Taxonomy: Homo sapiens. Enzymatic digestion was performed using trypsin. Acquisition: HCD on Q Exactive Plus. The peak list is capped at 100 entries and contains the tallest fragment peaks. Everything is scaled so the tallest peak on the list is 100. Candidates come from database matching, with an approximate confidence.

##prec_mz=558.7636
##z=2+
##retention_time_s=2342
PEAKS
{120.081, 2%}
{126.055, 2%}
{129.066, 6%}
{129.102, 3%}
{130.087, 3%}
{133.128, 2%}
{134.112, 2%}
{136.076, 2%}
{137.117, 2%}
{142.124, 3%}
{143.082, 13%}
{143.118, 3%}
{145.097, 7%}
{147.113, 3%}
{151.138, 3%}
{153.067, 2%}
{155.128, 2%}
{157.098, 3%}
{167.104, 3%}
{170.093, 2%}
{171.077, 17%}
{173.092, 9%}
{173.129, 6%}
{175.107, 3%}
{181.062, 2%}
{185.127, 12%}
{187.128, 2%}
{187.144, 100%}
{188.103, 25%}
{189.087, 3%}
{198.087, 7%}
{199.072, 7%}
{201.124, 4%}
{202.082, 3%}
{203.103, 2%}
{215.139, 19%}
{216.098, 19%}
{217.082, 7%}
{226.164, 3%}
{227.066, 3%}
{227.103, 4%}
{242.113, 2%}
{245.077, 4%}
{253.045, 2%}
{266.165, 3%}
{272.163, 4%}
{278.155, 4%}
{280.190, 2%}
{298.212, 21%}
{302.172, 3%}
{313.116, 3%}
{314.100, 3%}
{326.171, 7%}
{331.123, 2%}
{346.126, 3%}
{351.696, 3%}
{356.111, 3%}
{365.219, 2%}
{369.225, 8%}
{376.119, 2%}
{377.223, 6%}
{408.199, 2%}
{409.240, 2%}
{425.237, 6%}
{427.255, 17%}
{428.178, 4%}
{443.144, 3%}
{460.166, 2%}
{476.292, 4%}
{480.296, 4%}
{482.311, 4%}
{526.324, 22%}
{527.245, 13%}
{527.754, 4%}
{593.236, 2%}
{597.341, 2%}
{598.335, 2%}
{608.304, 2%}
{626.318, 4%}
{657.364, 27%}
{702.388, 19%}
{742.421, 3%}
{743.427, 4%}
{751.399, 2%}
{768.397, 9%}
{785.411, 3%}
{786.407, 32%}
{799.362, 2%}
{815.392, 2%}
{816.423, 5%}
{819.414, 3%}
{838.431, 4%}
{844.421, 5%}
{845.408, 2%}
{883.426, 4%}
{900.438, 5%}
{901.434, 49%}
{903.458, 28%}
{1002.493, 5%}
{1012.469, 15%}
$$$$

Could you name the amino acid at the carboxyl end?
The residue is arginine (R).

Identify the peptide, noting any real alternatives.
NTDEMVELR[+10.0083]
Probability correct: 99%

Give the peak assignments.
185.127 is y1 | 188.103 is a2 | 198.087 is b2-H2O | 199.072 is b2-NH3 | 216.098 is b2 | 298.212 is y2 | 313.116 is b3-H2O | 314.100 is b3-NH3 | 331.123 is b3 | 346.126 is int TDE | 376.119 is int DEM | 409.240 is y3-H2O | 427.255 is y3 | 443.144 is b4-NH3 | 460.166 is b4 | 526.324 is y4 | 657.364 is y5 | 768.397 is y6-H2O | 786.407 is y6 | 883.426 is y7-H2O | 901.434 is y7

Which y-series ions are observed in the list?
y1, y2, y3, y4, y5, y6 and y7.

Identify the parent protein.
Heterogeneous nuclear ribonucleoprotein K (HNRNPK, P61978), residues 38 to 46.